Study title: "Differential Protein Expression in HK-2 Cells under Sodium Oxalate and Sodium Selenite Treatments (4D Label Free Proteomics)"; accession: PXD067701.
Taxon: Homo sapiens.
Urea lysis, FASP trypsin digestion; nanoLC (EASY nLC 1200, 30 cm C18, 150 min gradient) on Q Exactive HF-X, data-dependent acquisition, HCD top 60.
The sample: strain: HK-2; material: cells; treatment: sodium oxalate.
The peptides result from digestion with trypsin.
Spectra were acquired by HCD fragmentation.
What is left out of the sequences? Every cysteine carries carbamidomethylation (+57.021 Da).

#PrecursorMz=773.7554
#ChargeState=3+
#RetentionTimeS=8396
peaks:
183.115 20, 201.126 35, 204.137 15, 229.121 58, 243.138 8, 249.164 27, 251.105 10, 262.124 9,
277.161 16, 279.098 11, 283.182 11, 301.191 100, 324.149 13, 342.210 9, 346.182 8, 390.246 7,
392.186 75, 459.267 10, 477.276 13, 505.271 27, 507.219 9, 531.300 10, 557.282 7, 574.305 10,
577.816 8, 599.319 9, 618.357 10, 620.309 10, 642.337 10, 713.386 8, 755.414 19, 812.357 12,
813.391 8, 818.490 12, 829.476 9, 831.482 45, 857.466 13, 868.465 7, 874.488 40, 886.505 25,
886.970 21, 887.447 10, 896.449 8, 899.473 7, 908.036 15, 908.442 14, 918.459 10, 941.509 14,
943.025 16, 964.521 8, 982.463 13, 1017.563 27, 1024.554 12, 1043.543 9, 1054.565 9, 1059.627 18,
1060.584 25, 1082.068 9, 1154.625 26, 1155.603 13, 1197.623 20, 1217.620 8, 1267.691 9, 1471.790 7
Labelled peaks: no assignments
Likeliest peptide: unidentified